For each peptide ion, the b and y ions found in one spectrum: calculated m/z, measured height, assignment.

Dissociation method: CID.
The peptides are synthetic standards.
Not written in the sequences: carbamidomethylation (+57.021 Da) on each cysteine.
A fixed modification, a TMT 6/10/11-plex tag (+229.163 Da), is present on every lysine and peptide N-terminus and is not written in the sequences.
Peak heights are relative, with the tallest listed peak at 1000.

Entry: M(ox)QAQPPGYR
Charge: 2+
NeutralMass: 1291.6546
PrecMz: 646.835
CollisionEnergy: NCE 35
mz_array: [589.309, 704.360, 916.464, 788.405, 717.368, 576.301, 1118.550, 377.206, 492.257, 505.264, 801.413, 898.465, 338.182, 458.735, 955.487, 395.204]
intensity_array: [1000, 899, 427, 303, 214, 124, 112, 101, 90, 79, 34, 34, 22, 22, 22, 11]
label: ["y5", "b4", "y8", "y7", "y6", "b3", "b8", "b1", "y4", "b2", "b5", "b6", "y2", "y8^2+", "b7", "y3"]

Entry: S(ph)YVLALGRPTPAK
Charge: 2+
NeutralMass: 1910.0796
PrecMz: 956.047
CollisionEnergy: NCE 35
mz_array: [898.567, 376.276, 757.966, 742.466, 768.413, 1139.710, 843.422, 1068.673, 544.366, 1252.794, 772.384, 659.300, 1169.628, 1514.926, 1535.818, 1351.862, 447.313, 560.232, 585.318, 645.413, 684.368, 732.894, 1367.729, 397.169, 534.840, 570.359, 626.901, 633.844, 1013.527, 676.435]
intensity_array: [1000, 400, 270, 260, 260, 220, 210, 180, 160, 160, 150, 110, 100, 60, 60, 40, 30, 30, 30, 30, 30, 30, 30, 20, 20, 20, 20, 20, 20, 10]
label: ["y6", "y1", "y12^2+", "y5", "b12^2+", "y9", "b5", "y8", "y3", "y10", "b4", "b3", "b8", "y12", "b12", "y11", "y2", "b2", "b8^2+", "y4", "b10^2+", "b11^2+", "b10", "b1", "y8^2+", "y9^2+", "y10^2+", "b9^2+", "b7", "y11^2+"]

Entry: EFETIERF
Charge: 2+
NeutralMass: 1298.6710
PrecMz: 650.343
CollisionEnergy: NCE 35
mz_array: [567.803, 635.324, 978.498, 322.187, 665.362, 849.456, 736.371, 941.473, 359.213, 451.230, 506.281, 564.314, 794.404]
intensity_array: [1000, 299, 299, 224, 194, 179, 164, 164, 134, 45, 45, 45, 45]
label: ["b7^2+", "b3", "b6", "y2", "y5", "b5", "b4", "y7", "b1", "y3", "b2", "y4", "y6"]

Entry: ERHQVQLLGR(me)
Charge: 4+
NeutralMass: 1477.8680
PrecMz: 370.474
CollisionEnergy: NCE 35
mz_array: [336.524, 504.283, 359.213, 560.825, 246.156, 440.254, 472.324, 390.719, 293.838, 300.695, 236.666, 326.690, 411.914, 350.229, 374.228, 600.383, 260.815, 322.194, 430.921]
intensity_array: [1000, 570, 530, 530, 440, 270, 220, 90, 50, 40, 30, 30, 30, 20, 20, 20, 10, 10, 10]
label: ["b6^3+", "b6^2+", "b1", "b7^2+", "y2", "b5^2+", "y4", "b4^2+", "b5^3+", "y5^2+", "y4^2+", "b3^2+", "b8^3+", "y6^2+", "y9^3+", "y5", "b4^3+", "y8^3+", "b9^3+"]

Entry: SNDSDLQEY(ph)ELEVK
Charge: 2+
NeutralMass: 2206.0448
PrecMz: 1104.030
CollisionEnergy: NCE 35
mz_array: [376.276, 748.331, 989.474, 546.272, 1459.728, 1661.787, 717.471, 1218.586, 945.932, 861.415, 1831.784, 475.344, 1089.543, 846.513, 1732.715, 1118.516, 730.368, 1603.673, 1361.546, 1490.589, 604.387, 787.881, 831.397, 673.826, 888.911, 431.245, 633.304, 1776.814, 1574.755, 1346.644, 317.202, 1890.857, 609.796]
intensity_array: [1000, 950, 870, 820, 660, 510, 460, 420, 380, 370, 350, 320, 320, 310, 230, 190, 180, 180, 170, 170, 160, 160, 150, 120, 120, 110, 100, 80, 50, 40, 30, 30, 20]
label: ["y1", "b5", "b7", "b3", "y9", "y11", "y4", "y7", "y13^2+", "b6", "b13", "y2", "y6", "y5", "b12", "b8", "y9^2+", "b11", "b9", "b10", "y3", "y10^2+", "y11^2+", "y8^2+", "y12^2+", "b2", "b4", "y12", "y10", "y8", "b1", "y13", "y7^2+"]

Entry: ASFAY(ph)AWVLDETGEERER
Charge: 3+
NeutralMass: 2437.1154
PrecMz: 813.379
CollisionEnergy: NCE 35
mz_array: [795.381, 503.233, 775.369, 759.863, 617.289, 920.412, 1132.509, 1106.491, 560.747, 1067.988, 1069.465, 230.635, 438.712, 666.823, 718.348, 849.375, 1205.559, 1433.670, 301.207, 606.345, 1005.460, 1025.949, 388.239, 535.308, 952.415, 359.678, 460.263, 589.305, 876.417, 916.896, 1120.487, 1233.571, 1318.643, 1562.713, 295.156, 304.162]
intensity_array: [1000, 469, 453, 266, 234, 187, 172, 141, 125, 109, 109, 94, 94, 94, 94, 94, 94, 94, 78, 78, 78, 78, 62, 62, 62, 47, 47, 47, 47, 47, 47, 31, 31, 31, 16, 16]
label: ["y13^2+", "y8^2+", "y6", "y12^2+", "y10^2+", "b6", "b17^2+", "b7", "y9^2+", "b16^2+", "y17^2+", "y3^2+", "y7^2+", "y11^2+", "y5", "b5", "b8", "b10", "b1", "b4", "y8", "y16^2+", "b2", "b3", "y15^2+", "y5^2+", "y3", "y4", "y7", "y14^2+", "y9", "y10", "b9", "b11", "y4^2+", "y2"]

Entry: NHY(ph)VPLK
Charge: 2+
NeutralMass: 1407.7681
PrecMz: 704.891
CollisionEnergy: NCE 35
mz_array: [586.413, 823.370, 376.276, 1033.507, 685.481, 344.213, 724.302, 928.511, 1065.570, 481.272, 489.360, 533.288, 920.423, 460.715, 343.244, 412.189, 517.257]
intensity_array: [1000, 570, 550, 340, 280, 230, 220, 190, 190, 170, 60, 50, 40, 30, 20, 20, 20]
label: ["y3", "b4", "y1", "b6", "y4", "b1", "b3", "y5", "y6", "b2", "y2", "y6^2+", "b5", "b5^2+", "y4^2+", "b4^2+", "b6^2+"]

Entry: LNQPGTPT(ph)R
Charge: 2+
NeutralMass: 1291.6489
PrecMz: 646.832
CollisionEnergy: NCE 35
mz_array: [585.356, 840.478, 708.308, 457.297, 611.255, 453.186, 343.254, 554.233, 1118.544, 739.430, 950.409, 356.133, 937.530, 418.687, 836.366, 277.620, 682.409]
intensity_array: [1000, 920, 440, 300, 260, 250, 190, 160, 140, 90, 90, 70, 70, 50, 50, 40, 20]
label: ["b3", "b6", "y6", "b2", "y5", "y3", "b1", "y4", "b8", "b5", "y8", "y2", "b7", "y7^2+", "y7", "y4^2+", "b4"]